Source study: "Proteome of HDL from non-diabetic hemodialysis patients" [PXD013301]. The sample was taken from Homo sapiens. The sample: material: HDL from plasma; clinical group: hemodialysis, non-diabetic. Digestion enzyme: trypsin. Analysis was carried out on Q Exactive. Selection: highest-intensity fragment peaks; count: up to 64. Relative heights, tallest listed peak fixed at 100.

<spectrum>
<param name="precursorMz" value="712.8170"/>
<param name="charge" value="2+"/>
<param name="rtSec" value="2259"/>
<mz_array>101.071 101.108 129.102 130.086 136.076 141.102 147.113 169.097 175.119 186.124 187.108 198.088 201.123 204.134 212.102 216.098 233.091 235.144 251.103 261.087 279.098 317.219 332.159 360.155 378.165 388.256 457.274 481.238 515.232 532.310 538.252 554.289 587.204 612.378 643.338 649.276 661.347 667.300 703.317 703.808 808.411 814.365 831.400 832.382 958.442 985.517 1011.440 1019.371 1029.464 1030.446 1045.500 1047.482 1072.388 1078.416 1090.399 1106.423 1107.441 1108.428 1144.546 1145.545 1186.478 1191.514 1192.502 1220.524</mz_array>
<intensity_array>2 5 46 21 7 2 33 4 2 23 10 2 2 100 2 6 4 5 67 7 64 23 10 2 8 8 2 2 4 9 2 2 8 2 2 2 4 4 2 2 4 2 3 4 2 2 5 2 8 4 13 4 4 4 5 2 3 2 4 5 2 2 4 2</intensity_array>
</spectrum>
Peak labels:
147.113: y1
204.134: y2
317.219: y3
388.256: y4
532.310: y6
832.382: y8
279.098: b2
378.165: b3
1108.428: b10
129.102: y1-H2O
130.086: y1-NH3
186.124: y2-H2O
187.108: y2-NH3
457.274: y5-H2O
667.300: y7-H2O
814.365: y8-H2O
1029.464: y10-H2O
1030.446: y10-NH3
515.232: y10-H2O++
261.087: b2-H2O
360.155: b3-H2O
1019.371: b9-H2O
1090.399: b10-H2O
251.103: a2
703.808: p-H2O++
198.088: int(SQ-H2O)
216.098: int(SQ)
101.071: immonium Q
101.108: immonium K
136.076: immonium Y
Hits:
1. DYVSQFEGSALGK + an aluminium ion in place of three protons (+23.958 Da) (site open) (0.90)
Precursor neutral mass: 1423.619 Da